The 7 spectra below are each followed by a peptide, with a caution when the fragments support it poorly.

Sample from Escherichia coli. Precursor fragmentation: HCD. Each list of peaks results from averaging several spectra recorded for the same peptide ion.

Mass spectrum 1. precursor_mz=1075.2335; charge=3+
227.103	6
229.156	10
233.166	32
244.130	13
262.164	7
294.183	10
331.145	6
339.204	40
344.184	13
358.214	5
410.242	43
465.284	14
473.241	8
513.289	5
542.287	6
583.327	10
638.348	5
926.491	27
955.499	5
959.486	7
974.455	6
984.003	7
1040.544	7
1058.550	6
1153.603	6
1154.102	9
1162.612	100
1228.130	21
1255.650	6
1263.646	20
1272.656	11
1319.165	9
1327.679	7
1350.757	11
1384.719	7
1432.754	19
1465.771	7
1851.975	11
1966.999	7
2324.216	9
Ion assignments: 294.183 = y2 +FK; 410.242 = y7^2; 1350.757 = y11; 1465.771 = y12 +D; 1851.975 = y16; 926.491 = y16^2; 1966.999 = y17 +D; 984.003 = y17^2; 1040.544 = y18^2 +I; 2324.216 = y20 +PF; 1162.612 = y20^2; 1228.130 = y21^2 +M; 1263.646 = y22^2 +A; 1327.679 = y23^2 +Q; 1432.754 = y25^2 +PL; 955.499 = y25^3; 1153.603 = y20-18^2; 1154.102 = y20-17^2; 1319.165 = y23-17^2; 233.166 = a2; 331.145 = int. QAM; 339.204 = int. PLQ; 358.214 = int. PFI; 473.241 = int. PFID
Peptide matches:
1. LFVPLQAMPFIDGTEVDFVREGLNQIFK, probability 90%
PTMs: none; Protein's organism: Escherichia coli

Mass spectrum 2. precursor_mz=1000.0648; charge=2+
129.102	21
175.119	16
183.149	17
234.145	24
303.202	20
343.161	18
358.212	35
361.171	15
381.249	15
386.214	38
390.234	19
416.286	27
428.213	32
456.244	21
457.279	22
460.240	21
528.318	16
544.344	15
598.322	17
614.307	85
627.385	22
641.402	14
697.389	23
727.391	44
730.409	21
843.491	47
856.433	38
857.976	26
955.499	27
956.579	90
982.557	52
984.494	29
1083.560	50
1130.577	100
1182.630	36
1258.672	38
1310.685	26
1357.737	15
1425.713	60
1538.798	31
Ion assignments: 234.145 = y2 +SK; 390.234 = y4 +GV; 381.249 = b4; 641.402 = b6 +LF; 129.102 = y1-18
Peptide matches:
1. LGLPLFVKPAN[Deamidated]QGSSVGVSK, probability 60%

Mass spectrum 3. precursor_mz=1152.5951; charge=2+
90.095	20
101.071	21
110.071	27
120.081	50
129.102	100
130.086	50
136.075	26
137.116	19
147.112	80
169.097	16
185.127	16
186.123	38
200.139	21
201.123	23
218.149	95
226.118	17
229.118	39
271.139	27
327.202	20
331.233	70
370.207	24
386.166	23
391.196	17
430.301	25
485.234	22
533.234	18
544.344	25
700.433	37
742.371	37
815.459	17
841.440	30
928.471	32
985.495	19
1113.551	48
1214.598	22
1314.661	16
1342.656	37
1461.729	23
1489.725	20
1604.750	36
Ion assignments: 147.112 = y1 +K; 218.149 = y2 +A; 331.233 = y3 +L; 430.301 = y4 +V; 544.344 = y5 +N; 700.433 = y7 +GV; 815.459 = y8 +N[Deamidated]; 229.118 = b2 +LD; 742.371 = b6; 841.440 = b7 +V; 928.471 = b8 +S; 985.495 = b9 +G; 1113.551 = b10 +Q; 1214.598 = b11 +T; 1342.656 = b12 +Q; 1489.725 = b13 +F; 1604.750 = b14 +N[Deamidated]; 129.102 = y1-18; 130.086 = y1-17; 200.139 = y2-18; 201.123 = a2; 1314.661 = a12; 1461.729 = a13; 185.127 = int. LA; 271.139 = int. GVN; 327.202 = int. NVL; 370.207 = int. GVNV; 386.166 = int. N[Deamidated]GVN; 101.071 = immonium Q; 120.081 = immonium F
Peptide matches:
1. LDEIDRVSGQTQFN[Deamidated]GVNVLAK, probability 99%
PTMs: deamidation on N14; Protein's organism: Escherichia coli

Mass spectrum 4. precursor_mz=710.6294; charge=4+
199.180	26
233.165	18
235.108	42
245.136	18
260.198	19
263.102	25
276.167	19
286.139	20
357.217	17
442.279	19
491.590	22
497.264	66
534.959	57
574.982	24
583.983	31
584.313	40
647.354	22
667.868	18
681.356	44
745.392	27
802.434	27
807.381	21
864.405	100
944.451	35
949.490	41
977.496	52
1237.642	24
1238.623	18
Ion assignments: 260.198 = y2 +LK; 647.354 = y6; 807.381 = y7 +C[Carbamidomethyl]; 864.405 = y8 +G; 977.496 = y9 +L; 1237.642 = y11 +FL; 681.356 = b12^2; 745.392 = b13^2 +Q; 497.264 = b13^3; 534.959 = b14^3 +L; 583.983 = b15^3 +F; 245.136 = int. ML; 584.313 = b15^3+i
Peptide matches:
1. KPAEELGREITHQLFLLGC[Carbamidomethyl]GAQMLK, probability 90%
PTMs: carbamidomethylation on C19; Protein's organism: Escherichia coli

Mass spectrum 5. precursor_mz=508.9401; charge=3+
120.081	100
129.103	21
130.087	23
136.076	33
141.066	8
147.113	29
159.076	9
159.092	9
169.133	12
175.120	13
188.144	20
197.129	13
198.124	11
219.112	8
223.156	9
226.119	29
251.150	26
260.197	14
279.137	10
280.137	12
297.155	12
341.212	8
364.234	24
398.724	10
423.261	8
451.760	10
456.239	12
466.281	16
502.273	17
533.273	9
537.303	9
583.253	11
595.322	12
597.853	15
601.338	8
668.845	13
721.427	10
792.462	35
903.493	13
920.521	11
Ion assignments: 147.113 = y1 +K; 903.493 = b10; 129.103 = y1-18; 130.087 = y1-17; 120.081 = immonium F
Peptide matches:
1. LAGEVFGSAATFGAVK, probability 60%

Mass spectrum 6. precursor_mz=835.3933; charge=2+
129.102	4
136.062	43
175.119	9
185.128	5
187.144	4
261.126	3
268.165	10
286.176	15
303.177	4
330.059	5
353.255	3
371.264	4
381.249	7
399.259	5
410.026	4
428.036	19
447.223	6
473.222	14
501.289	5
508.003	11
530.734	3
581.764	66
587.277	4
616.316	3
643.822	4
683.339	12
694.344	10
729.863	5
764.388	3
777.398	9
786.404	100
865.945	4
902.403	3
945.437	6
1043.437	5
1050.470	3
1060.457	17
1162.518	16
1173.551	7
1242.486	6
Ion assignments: 175.119 = y1 +R; 185.128 = b2 +LA; 286.176 = b3 +T; 399.259 = b4 +I; 501.289 = y4-98; 616.316 = y5-98; 945.437 = y8-98; 473.222 = y8-98^2; 1060.457 = y9-98; 530.734 = y9-98^2; 1173.551 = y10-98; 587.277 = y10-98^2; 643.822 = y11-98^2; 694.344 = y12-98^2; 729.863 = y13-98^2; 268.165 = b3-18; 381.249 = b4-18; 371.264 = a4; 786.404 = prec-98^2
Peptide matches:
1. LATIIDAEEDS[Phospho]TRR, probability 70%
2. LATIIDAEEDST[Phospho]RR, probability 30%
Positional isomers that this scan does not fully resolve.
Protein's organism: Escherichia coli

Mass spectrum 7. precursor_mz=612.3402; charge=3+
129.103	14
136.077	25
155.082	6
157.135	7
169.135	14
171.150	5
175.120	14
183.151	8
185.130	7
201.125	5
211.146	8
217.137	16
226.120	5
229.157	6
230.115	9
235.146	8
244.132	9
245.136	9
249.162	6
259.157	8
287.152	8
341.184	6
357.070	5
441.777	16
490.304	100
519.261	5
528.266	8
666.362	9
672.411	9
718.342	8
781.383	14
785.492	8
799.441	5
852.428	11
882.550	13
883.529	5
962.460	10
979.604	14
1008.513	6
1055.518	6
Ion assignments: 175.120 = y1 +R; 666.362 = y5; 781.383 = y6 +D; 852.428 = y7 +A; 1008.513 = y9 +GV; 185.130 = b2 +LA; 157.135 = a2; 136.077 = immonium Y
Peptide matches:
1. LALGIVPYGVADTINYR, probability 90%
PTMs: none; Protein's organism: Escherichia coli